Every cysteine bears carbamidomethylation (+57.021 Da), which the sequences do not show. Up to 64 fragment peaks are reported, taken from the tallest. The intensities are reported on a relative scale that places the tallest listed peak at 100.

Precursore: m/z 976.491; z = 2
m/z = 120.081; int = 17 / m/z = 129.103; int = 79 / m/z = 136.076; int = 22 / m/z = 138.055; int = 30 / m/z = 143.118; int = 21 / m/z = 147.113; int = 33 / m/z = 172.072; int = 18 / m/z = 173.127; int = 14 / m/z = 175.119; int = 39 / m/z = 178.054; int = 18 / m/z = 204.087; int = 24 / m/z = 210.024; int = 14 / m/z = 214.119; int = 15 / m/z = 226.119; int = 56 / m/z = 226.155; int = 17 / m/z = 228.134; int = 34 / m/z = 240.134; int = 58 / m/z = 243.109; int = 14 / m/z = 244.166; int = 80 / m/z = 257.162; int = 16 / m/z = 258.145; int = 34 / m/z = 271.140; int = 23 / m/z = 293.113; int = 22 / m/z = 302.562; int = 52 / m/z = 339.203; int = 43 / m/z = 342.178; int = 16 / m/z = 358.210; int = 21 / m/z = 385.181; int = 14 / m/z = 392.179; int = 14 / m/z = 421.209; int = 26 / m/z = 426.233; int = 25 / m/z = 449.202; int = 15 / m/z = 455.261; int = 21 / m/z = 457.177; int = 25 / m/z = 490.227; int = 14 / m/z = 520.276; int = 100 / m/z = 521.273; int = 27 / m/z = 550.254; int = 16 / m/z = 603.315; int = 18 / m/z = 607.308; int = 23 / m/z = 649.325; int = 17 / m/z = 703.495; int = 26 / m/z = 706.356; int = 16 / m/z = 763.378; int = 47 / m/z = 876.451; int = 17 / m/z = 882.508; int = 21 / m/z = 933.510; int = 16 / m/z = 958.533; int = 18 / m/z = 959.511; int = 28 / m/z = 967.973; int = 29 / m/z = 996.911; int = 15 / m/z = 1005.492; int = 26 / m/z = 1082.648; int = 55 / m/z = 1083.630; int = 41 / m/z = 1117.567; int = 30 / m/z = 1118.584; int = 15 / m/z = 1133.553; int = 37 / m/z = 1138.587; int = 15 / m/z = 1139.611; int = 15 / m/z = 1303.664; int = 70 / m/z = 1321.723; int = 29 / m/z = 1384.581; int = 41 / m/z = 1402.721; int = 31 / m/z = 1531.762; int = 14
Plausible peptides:
#1 EKYEVGLQEINQYNPK (prob. 99%)
Formula: C87H134N22O29
Calculated mass: 1950.9687 Da
Backbone bonds with an ion: 13 of 15
Protein: Protein kinase C and casein kinase substrate in neurons protein 1 (GEV33_003044, A0A8J6HSW9)
Location: 204-219
Neutral mass: 1950.967 Da
Order not shown by the fragments: E1-K2, G6-L7
Peak assignments: 129.103 [y1-H2O] | 136.076 [imm Y] | 147.113 [y1] | 226.155 [y2-H2O] | 240.134 [b2-H2O] | 244.166 [y2] | 258.145 [b2] | 358.210 [y3] | 392.179 [int YEV] | 421.209 [b3] | 449.202 [int YEVG] | 520.276 [int KYEV] | 521.273 [y4] | 550.254 [b4] | 649.325 [b5] | 763.378 [y6] | 876.451 [y7] | 967.973 [precursor-NH3^2+] | 1005.492 [y8] | 1133.553 [y9] | 1303.664 [b11] | 1402.721 [y12] | 1531.762 [y13]

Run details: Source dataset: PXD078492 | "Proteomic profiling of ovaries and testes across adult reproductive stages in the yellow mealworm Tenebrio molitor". This one is from Tenebrio molitor. Conditions of this sample: material: ovary; time: 1 days post-eclosion. enzyme=trypsin. Instrument: Q Exactive HF, HCD.